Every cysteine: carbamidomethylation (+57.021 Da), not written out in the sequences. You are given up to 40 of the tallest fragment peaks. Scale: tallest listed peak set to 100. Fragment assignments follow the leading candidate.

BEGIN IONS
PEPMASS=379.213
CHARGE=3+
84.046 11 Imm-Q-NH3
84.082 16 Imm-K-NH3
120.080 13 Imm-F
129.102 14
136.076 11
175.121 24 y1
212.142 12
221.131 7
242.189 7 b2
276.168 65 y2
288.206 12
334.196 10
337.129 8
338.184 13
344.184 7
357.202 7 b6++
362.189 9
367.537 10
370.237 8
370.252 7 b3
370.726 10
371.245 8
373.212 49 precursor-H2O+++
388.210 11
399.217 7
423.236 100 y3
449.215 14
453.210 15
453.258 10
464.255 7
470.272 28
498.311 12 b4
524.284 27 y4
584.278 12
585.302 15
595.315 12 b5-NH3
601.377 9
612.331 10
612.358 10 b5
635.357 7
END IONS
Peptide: KIQQNTFTR (prob. 99%)
Modified residues: none | Elemental formula: C49H82N16O15 | Calculated monoisotopic mass: 1134.6146 Da | Matched intensity: 56% | Precursor neutral mass: 1134.617 Da

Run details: The sample was obtained from Homo sapiens. Conditions of this sample: strain: TIG-120; material: dermal fibroblast cells. The peptides come from proteins digested with trypsin. Which instrument? TripleTOF 5600.